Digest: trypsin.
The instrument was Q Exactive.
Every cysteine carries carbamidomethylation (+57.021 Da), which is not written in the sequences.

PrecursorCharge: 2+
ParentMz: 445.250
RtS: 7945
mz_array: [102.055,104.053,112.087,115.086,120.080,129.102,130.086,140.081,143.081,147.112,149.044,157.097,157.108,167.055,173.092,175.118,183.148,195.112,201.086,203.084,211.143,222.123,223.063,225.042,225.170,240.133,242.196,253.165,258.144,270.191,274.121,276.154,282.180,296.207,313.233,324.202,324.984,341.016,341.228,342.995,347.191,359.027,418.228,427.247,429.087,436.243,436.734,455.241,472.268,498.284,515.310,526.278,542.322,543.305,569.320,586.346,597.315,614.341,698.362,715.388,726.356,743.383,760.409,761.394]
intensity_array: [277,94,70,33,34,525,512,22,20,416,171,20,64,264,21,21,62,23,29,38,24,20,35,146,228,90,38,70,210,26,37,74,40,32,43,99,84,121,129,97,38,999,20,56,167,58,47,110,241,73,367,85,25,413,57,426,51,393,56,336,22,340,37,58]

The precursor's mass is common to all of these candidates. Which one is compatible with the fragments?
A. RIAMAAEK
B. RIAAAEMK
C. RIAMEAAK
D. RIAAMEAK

A; RIAMAAEK. Matched b and y fragment ions: 10 for A, 4 for B, 6 for C and 6 for D.

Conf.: 0.99
Fragment assignments: immonium E (102.055), immonium M (104.053), immonium R-17 (112.087), AA-28 internal (115.086), y1-18 (129.102), y1-17 (130.086), AA internal (143.081), y1 (147.112), AE-28 internal (173.092), AE internal (201.086), AM internal (203.084), a2 (242.196), b2-17 (253.165), y2-18 (258.144), b2 (270.191), AMA internal (274.121), y2 (276.154), a3 (313.233), b3-17 (324.202), b3 (341.228), y3 (347.191), y4 (418.228), prec-18(2+) (436.243), prec-17(2+) (436.734), b4-17 (455.241), b4 (472.268), a5 (515.310), b5-17 (526.278), b5 (543.305), a6 (586.346), b6-17 (597.315), b6 (614.341), a7 (715.388), b7-17 (726.356), b7 (743.383)